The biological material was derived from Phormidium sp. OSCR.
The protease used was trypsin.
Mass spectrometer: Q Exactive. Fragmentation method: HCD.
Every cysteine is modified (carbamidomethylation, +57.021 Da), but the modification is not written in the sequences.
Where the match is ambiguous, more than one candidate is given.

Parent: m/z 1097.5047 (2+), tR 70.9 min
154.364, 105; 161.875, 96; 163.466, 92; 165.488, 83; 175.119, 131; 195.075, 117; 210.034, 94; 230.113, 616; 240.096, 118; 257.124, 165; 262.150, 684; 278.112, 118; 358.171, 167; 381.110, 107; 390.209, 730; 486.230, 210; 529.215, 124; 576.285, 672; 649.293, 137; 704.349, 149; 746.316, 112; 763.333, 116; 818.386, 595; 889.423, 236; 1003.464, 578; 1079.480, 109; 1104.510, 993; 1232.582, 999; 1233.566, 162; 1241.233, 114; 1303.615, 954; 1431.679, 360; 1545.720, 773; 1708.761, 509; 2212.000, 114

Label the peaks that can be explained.
y1 175.119 | y2 262.150 | y3 390.209 | y4 576.285 | y5 704.349 | y6 818.386 | y7 889.423 | y8 1003.464 | y9 1104.510 | y10 1232.582 | y11 1303.615 | y12 1431.679 | y13 1545.720 | y14 1708.761 | b2 230.113 | b3 358.171 | b4 486.230 | b5 649.293 | b6 763.333 | b6-NH3 746.316 | internal QQ 257.124 | internal YN 278.112

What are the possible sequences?
- TQQQYNQAQTNANQWQSR | 99%

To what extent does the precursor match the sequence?
Taking 1097.5047 as the calculated m/z, the error equals 0.0 ppm.

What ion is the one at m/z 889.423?
m/z: 889.423 | Ion: y7 | Description: the last 7 residues (ANQWQSR), charge 1+

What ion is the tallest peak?
The signal at m/z 1232.582 corresponds to y10, namely the last 10 residues (QTNANQWQSR), charge 1+.

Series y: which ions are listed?
y1, y2, y3, y4, y5, y6, y7, y8, y9, y10, y11, y12, y13 and y14.